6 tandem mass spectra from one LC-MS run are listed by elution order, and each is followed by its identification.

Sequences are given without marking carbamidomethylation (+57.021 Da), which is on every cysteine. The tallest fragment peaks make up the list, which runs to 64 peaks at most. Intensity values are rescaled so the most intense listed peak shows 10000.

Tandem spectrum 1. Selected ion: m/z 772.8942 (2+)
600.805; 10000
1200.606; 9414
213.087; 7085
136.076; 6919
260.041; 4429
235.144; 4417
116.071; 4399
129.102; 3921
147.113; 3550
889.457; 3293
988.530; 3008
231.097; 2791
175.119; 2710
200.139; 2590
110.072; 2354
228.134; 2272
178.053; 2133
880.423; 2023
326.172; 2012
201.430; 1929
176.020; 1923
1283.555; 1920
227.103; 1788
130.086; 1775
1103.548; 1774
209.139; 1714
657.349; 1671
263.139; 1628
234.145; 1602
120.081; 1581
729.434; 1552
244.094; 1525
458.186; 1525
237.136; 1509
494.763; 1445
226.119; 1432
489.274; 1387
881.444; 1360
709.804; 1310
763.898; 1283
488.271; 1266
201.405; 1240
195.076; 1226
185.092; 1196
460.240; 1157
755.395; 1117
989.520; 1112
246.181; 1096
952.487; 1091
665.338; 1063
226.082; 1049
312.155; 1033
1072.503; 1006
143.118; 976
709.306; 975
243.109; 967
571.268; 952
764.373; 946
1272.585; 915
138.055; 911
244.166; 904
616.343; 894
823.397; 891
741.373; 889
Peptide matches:
- ETLPDVCLRPESK as its M+1 isotope, probability 0.99
Mods: only the fixed ones | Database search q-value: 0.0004 | Protein's organism: Tenebrio molitor
Fragment annotation:
600.805; 10000 [y10++]
1200.606; 9414 [y10+]
213.087; 7085 [b2-H2O+]
136.076; 6919 [n/a]
260.041; 4429 [n/a]
235.144; 4417 [n/a]
116.071; 4399 [n/a]
129.102; 3921 [y1-H2O+]
147.113; 3550 [y1+]
889.457; 3293 [y7+]
988.530; 3008 [y8+]
231.097; 2791 [b2+]
175.119; 2710 [n/a]
200.139; 2590 [n/a]
110.072; 2354 [n/a]
228.134; 2272 [n/a]
178.053; 2133 [n/a]
880.423; 2023 [n/a]
326.172; 2012 [b3-H2O+]
201.430; 1929 [n/a]
176.020; 1923 [n/a]
1283.555; 1920 [n/a]
227.103; 1788 [n/a]
130.086; 1775 [y1-NH3+]
1103.548; 1774 [y9+]
209.139; 1714 [n/a]
657.349; 1671 [y11++]
263.139; 1628 [n/a]
234.145; 1602 [y2+]
120.081; 1581 [n/a]
729.434; 1552 [y6+]
244.094; 1525 [n/a]
458.186; 1525 [n/a]
237.136; 1509 [n/a]
494.763; 1445 [y8++]
226.119; 1432 [n/a]
489.274; 1387 [n/a]
881.444; 1360 [n/a]
709.804; 1310 [n/a]
763.898; 1283 [n/a]
488.271; 1266 [n/a]
201.405; 1240 [n/a]
195.076; 1226 [n/a]
185.092; 1196 [n/a]
460.240; 1157 [y4+]
755.395; 1117 [n/a]
989.520; 1112 [n/a]
246.181; 1096 [n/a]
952.487; 1091 [n/a]
665.338; 1063 [n/a]
226.082; 1049 [n/a]
312.155; 1033 [int. PDV]
1072.503; 1006 [n/a]
143.118; 976 [n/a]
709.306; 975 [n/a]
243.109; 967 [n/a]
571.268; 952 [n/a]
764.373; 946 [n/a]
1272.585; 915 [n/a]
138.055; 911 [n/a]
244.166; 904 [n/a]
616.343; 894 [y5+]
823.397; 891 [n/a]
741.373; 889 [int. PDVCLR]

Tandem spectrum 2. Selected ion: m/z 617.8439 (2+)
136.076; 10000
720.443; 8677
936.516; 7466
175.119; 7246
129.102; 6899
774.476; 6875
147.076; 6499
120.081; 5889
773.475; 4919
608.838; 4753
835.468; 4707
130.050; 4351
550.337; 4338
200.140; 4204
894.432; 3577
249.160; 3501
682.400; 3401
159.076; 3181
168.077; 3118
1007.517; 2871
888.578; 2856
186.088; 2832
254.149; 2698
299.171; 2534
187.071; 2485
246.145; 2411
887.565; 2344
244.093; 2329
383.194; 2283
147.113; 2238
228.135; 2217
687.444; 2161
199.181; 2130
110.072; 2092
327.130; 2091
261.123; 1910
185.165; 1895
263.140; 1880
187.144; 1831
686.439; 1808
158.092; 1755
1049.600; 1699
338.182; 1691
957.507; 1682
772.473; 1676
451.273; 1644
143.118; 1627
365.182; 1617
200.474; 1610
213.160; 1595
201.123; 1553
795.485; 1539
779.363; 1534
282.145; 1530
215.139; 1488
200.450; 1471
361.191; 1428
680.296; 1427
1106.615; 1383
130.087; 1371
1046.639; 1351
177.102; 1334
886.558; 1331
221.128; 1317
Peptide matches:
- QGITDGIVLYR, probability 0.99
Mods: none | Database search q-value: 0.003 | Protein's organism: Tenebrio molitor
Fragment annotation:
136.076; 10000 [imm. Y]
720.443; 8677 [y6+]
936.516; 7466 [y8+]
175.119; 7246 [y1+]
129.102; 6899 [n/a]
774.476; 6875 [n/a]
147.076; 6499 [n/a]
120.081; 5889 [n/a]
773.475; 4919 [n/a]
608.838; 4753 [p-H2O++]
835.468; 4707 [y7+]
130.050; 4351 [n/a]
550.337; 4338 [y4+]
200.140; 4204 [n/a]
894.432; 3577 [n/a]
249.160; 3501 [n/a]
682.400; 3401 [n/a]
159.076; 3181 [n/a]
168.077; 3118 [b2-H2O+]
1007.517; 2871 [n/a]
888.578; 2856 [n/a]
186.088; 2832 [b2+]
254.149; 2698 [n/a]
299.171; 2534 [b3+]
187.071; 2485 [n/a]
246.145; 2411 [n/a]
887.565; 2344 [n/a]
244.093; 2329 [n/a]
383.194; 2283 [b4-NH3+]
147.113; 2238 [n/a]
228.135; 2217 [n/a]
687.444; 2161 [n/a]
199.181; 2130 [n/a]
110.072; 2092 [n/a]
327.130; 2091 [n/a]
261.123; 1910 [n/a]
185.165; 1895 [n/a]
263.140; 1880 [n/a]
187.144; 1831 [n/a]
686.439; 1808 [n/a]
158.092; 1755 [a2+]
1049.600; 1699 [y9+]
338.182; 1691 [y2+]
957.507; 1682 [n/a]
772.473; 1676 [n/a]
451.273; 1644 [y3+]
143.118; 1627 [n/a]
365.182; 1617 [n/a]
200.474; 1610 [n/a]
213.160; 1595 [n/a]
201.123; 1553 [n/a]
795.485; 1539 [n/a]
779.363; 1534 [n/a]
282.145; 1530 [b3-NH3+]
215.139; 1488 [n/a]
200.450; 1471 [n/a]
361.191; 1428 [n/a]
680.296; 1427 [n/a]
1106.615; 1383 [y10+]
130.087; 1371 [n/a]
1046.639; 1351 [n/a]
177.102; 1334 [n/a]
886.558; 1331 [n/a]
221.128; 1317 [n/a]

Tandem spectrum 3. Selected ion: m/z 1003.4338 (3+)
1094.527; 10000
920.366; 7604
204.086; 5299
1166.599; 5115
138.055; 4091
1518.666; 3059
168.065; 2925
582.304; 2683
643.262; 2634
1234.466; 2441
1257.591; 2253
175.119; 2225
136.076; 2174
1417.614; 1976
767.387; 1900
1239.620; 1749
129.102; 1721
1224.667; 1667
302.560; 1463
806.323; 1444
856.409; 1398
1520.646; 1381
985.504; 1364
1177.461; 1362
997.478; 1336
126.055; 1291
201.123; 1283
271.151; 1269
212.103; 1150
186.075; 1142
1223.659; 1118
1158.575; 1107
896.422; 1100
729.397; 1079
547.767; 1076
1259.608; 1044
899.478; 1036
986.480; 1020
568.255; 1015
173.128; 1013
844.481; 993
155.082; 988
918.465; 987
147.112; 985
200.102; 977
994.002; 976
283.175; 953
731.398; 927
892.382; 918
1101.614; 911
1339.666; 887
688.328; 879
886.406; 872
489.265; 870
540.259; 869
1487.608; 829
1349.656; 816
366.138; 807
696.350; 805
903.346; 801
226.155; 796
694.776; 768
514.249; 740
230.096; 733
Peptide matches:
- RNPCDYNPCGPGVTCYPTEANPFYR as its M+3 isotope, probability 0.99
Mods: only the fixed ones | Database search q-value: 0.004 | Protein's organism: Tenebrio molitor
Fragment annotation:
1094.527; 10000 [y9+]
920.366; 7604 [b7+]
204.086; 5299 [n/a]
1166.599; 5115 [n/a]
138.055; 4091 [n/a]
1518.666; 3059 [y12+]
168.065; 2925 [n/a]
582.304; 2683 [y4+]
643.262; 2634 [b5+]
1234.466; 2441 [b10+]
1257.591; 2253 [y10+]
175.119; 2225 [y1+]
136.076; 2174 [imm. Y]
1417.614; 1976 [y11+]
767.387; 1900 [y6+]
1239.620; 1749 [n/a]
129.102; 1721 [n/a]
1224.667; 1667 [n/a]
302.560; 1463 [n/a]
806.323; 1444 [b6+]
856.409; 1398 [n/a]
1520.646; 1381 [n/a]
985.504; 1364 [n/a]
1177.461; 1362 [b9+]
997.478; 1336 [y8+]
126.055; 1291 [n/a]
201.123; 1283 [int. VT]
271.151; 1269 [b2+]
212.103; 1150 [int. NP]
186.075; 1142 [n/a]
1223.659; 1118 [n/a]
1158.575; 1107 [n/a]
896.422; 1100 [y7+]
729.397; 1079 [n/a]
547.767; 1076 [y9++]
1259.608; 1044 [n/a]
899.478; 1036 [n/a]
986.480; 1020 [n/a]
568.255; 1015 [int. PCGPGV]
173.128; 1013 [int. VT-CO]
844.481; 993 [n/a]
155.082; 988 [int. GP]
918.465; 987 [n/a]
147.112; 985 [n/a]
200.102; 977 [n/a]
994.002; 976 [n/a]
283.175; 953 [n/a]
731.398; 927 [n/a]
892.382; 918 [n/a]
1101.614; 911 [n/a]
1339.666; 887 [n/a]
688.328; 879 [n/a]
886.406; 872 [y15++]
489.265; 870 [n/a]
540.259; 869 [n/a]
1487.608; 829 [b13+]
1349.656; 816 [n/a]
366.138; 807 [n/a]
696.350; 805 [y5+]
903.346; 801 [b7-NH3+]
226.155; 796 [n/a]
694.776; 768 [b12++]
514.249; 740 [n/a]
230.096; 733 [n/a]

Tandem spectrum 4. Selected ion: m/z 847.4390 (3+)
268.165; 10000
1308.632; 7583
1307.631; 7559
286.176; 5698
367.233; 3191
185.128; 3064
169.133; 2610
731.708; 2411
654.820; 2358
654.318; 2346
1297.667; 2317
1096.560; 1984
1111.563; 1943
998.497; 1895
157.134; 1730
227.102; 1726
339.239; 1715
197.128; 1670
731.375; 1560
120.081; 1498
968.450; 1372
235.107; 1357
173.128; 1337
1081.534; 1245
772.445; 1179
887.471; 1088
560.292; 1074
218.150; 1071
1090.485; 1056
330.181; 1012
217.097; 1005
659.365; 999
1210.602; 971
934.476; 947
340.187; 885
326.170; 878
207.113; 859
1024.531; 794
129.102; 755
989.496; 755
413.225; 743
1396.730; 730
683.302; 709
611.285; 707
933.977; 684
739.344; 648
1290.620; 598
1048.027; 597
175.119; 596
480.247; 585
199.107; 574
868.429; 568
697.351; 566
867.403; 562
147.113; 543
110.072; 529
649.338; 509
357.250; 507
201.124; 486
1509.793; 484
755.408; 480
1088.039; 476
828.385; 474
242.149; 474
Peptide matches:
- FSLPVENQDLVSVSHDIVFHTR as its M+1 isotope, probability 0.99
Mods: none | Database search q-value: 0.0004 | Protein's organism: Tenebrio molitor
Fragment annotation:
268.165; 10000 [int. VSV-H2O]
1308.632; 7583 [n/a]
1307.631; 7559 [n/a]
286.176; 5698 [int. VSV]
367.233; 3191 [n/a]
185.128; 3064 [n/a]
169.133; 2610 [n/a]
731.708; 2411 [y19+++ M+1]
654.820; 2358 [n/a]
654.318; 2346 [n/a]
1297.667; 2317 [y11+]
1096.560; 1984 [y19++]
1111.563; 1943 [y9+]
998.497; 1895 [y17++]
157.134; 1730 [n/a]
227.102; 1726 [n/a]
339.239; 1715 [n/a]
197.128; 1670 [n/a]
731.375; 1560 [y19+++]
120.081; 1498 [imm. F]
968.450; 1372 [n/a]
235.107; 1357 [b2+]
173.128; 1337 [n/a]
1081.534; 1245 [n/a]
772.445; 1179 [y6+]
887.471; 1088 [y7+]
560.292; 1074 [y4+]
218.150; 1071 [n/a]
1090.485; 1056 [n/a]
330.181; 1012 [y5++]
217.097; 1005 [b2-H2O+]
659.365; 999 [y5+]
1210.602; 971 [n/a]
934.476; 947 [y16++ M+1]
340.187; 885 [n/a]
326.170; 878 [int. PVE]
207.113; 859 [y3++]
1024.531; 794 [y8+]
129.102; 755 [n/a]
989.496; 755 [y17-H2O++]
413.225; 743 [y3+]
1396.730; 730 [y12+]
683.302; 709 [int. PVENQD]
611.285; 707 [n/a]
933.977; 684 [y16++]
739.344; 648 [n/a]
1290.620; 598 [n/a]
1048.027; 597 [y18++]
175.119; 596 [y1+]
480.247; 585 [n/a]
199.107; 574 [n/a]
868.429; 568 [y15-NH3++]
697.351; 566 [n/a]
867.403; 562 [n/a]
147.113; 543 [n/a]
110.072; 529 [imm. H]
649.338; 509 [y11++]
357.250; 507 [n/a]
201.124; 486 [n/a]
1509.793; 484 [n/a]
755.408; 480 [y13++]
1088.039; 476 [y19-NH3++]
828.385; 474 [n/a]
242.149; 474 [n/a]

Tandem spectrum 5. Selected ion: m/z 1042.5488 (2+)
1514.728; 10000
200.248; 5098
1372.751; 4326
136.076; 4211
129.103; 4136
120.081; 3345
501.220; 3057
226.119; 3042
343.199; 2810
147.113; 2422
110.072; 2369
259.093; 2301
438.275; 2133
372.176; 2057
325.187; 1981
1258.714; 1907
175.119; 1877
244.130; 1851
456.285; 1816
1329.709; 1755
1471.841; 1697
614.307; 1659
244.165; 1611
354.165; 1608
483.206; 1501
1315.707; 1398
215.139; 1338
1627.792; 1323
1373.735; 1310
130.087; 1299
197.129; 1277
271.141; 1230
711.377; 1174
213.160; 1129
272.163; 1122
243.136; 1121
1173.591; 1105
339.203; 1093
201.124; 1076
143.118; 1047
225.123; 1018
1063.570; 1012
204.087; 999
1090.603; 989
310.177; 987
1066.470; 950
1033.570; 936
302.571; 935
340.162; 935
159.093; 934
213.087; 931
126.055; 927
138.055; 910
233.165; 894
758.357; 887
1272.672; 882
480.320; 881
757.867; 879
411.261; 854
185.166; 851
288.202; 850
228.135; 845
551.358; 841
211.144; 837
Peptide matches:
- AATVLLPEDNQWELTNLR as its M+1 isotope, probability 0.90
Mods: none | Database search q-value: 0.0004 | Protein's organism: Tenebrio molitor
Fragment annotation:
1514.728; 10000 [y12+]
200.248; 5098 [n/a]
1372.751; 4326 [n/a]
136.076; 4211 [n/a]
129.103; 4136 [n/a]
120.081; 3345 [n/a]
501.220; 3057 [n/a]
226.119; 3042 [b3-H2O+]
343.199; 2810 [b4+]
147.113; 2422 [n/a]
110.072; 2369 [n/a]
259.093; 2301 [n/a]
438.275; 2133 [b5-H2O+]
372.176; 2057 [n/a]
325.187; 1981 [b4-H2O+]
1258.714; 1907 [n/a]
175.119; 1877 [y1+]
244.130; 1851 [b3+]
456.285; 1816 [b5+]
1329.709; 1755 [n/a]
1471.841; 1697 [n/a]
614.307; 1659 [n/a]
244.165; 1611 [n/a]
354.165; 1608 [n/a]
483.206; 1501 [n/a]
1315.707; 1398 [n/a]
215.139; 1338 [n/a]
1627.792; 1323 [n/a]
1373.735; 1310 [n/a]
130.087; 1299 [n/a]
197.129; 1277 [n/a]
271.141; 1230 [n/a]
711.377; 1174 [n/a]
213.160; 1129 [n/a]
272.163; 1122 [int. ATV]
243.136; 1121 [n/a]
1173.591; 1105 [y9+]
339.203; 1093 [n/a]
201.124; 1076 [n/a]
143.118; 1047 [n/a]
225.123; 1018 [n/a]
1063.570; 1012 [n/a]
204.087; 999 [n/a]
1090.603; 989 [n/a]
310.177; 987 [n/a]
1066.470; 950 [n/a]
1033.570; 936 [n/a]
302.571; 935 [n/a]
340.162; 935 [n/a]
159.093; 934 [imm. W]
213.087; 931 [n/a]
126.055; 927 [n/a]
138.055; 910 [n/a]
233.165; 894 [n/a]
758.357; 887 [n/a]
1272.672; 882 [n/a]
480.320; 881 [n/a]
757.867; 879 [y12++]
411.261; 854 [n/a]
185.166; 851 [n/a]
288.202; 850 [y2+]
228.135; 845 [n/a]
551.358; 841 [b6-H2O+]
211.144; 837 [n/a]

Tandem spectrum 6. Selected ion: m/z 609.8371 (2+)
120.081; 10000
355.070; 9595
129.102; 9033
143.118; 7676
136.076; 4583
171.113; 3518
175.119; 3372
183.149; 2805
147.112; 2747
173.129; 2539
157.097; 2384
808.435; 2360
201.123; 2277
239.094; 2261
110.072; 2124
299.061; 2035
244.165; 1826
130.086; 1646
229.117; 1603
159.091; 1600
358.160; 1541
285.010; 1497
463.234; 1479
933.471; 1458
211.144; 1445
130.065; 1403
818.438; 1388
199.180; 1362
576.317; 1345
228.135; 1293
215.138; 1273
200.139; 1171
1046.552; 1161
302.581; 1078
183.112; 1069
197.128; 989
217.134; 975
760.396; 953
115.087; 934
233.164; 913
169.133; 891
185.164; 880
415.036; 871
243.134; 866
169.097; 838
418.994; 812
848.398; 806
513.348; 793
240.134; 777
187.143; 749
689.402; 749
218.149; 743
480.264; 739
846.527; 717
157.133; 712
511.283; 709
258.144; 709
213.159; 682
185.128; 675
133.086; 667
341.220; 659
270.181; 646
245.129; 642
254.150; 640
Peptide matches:
- AVLDEILNMAK as its M+2 isotope, probability 0.99
Mods: none | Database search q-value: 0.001 | Protein's organism: Tenebrio molitor
Fragment annotation:
120.081; 10000 [n/a]
355.070; 9595 [n/a]
129.102; 9033 [y1-H2O+]
143.118; 7676 [a2+]
136.076; 4583 [n/a]
171.113; 3518 [b2+]
175.119; 3372 [n/a]
183.149; 2805 [n/a]
147.112; 2747 [y1+]
173.129; 2539 [n/a]
157.097; 2384 [n/a]
808.435; 2360 [n/a]
201.123; 2277 [y2-NH3+]
239.094; 2261 [n/a]
110.072; 2124 [n/a]
299.061; 2035 [n/a]
244.165; 1826 [n/a]
130.086; 1646 [y1-NH3+]
229.117; 1603 [n/a]
159.091; 1600 [n/a]
358.160; 1541 [int. LDE]
285.010; 1497 [n/a]
463.234; 1479 [y4+]
933.471; 1458 [y8+]
211.144; 1445 [n/a]
130.065; 1403 [n/a]
818.438; 1388 [y7+]
199.180; 1362 [n/a]
576.317; 1345 [y5+]
228.135; 1293 [n/a]
215.138; 1273 [n/a]
200.139; 1171 [y2-H2O+]
1046.552; 1161 [y9+]
302.581; 1078 [n/a]
183.112; 1069 [n/a]
197.128; 989 [n/a]
217.134; 975 [n/a]
760.396; 953 [n/a]
115.087; 934 [n/a]
233.164; 913 [n/a]
169.133; 891 [n/a]
185.164; 880 [n/a]
415.036; 871 [n/a]
243.134; 866 [n/a]
169.097; 838 [n/a]
418.994; 812 [n/a]
848.398; 806 [n/a]
513.348; 793 [n/a]
240.134; 777 [n/a]
187.143; 749 [n/a]
689.402; 749 [y6+]
218.149; 743 [y2+]
480.264; 739 [n/a]
846.527; 717 [n/a]
157.133; 712 [n/a]
511.283; 709 [n/a]
258.144; 709 [n/a]
213.159; 682 [n/a]
185.128; 675 [n/a]
133.086; 667 [n/a]
341.220; 659 [int. ILN]
270.181; 646 [n/a]
245.129; 642 [n/a]
254.150; 640 [n/a]

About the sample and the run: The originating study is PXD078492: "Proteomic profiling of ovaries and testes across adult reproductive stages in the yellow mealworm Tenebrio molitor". Source organism: Tenebrio molitor. Experimental condition: material: ovary; time: 1 days post-eclosion. The enzyme used for digestion was trypsin. Instrument and fragmentation method: Q Exactive HF, HCD.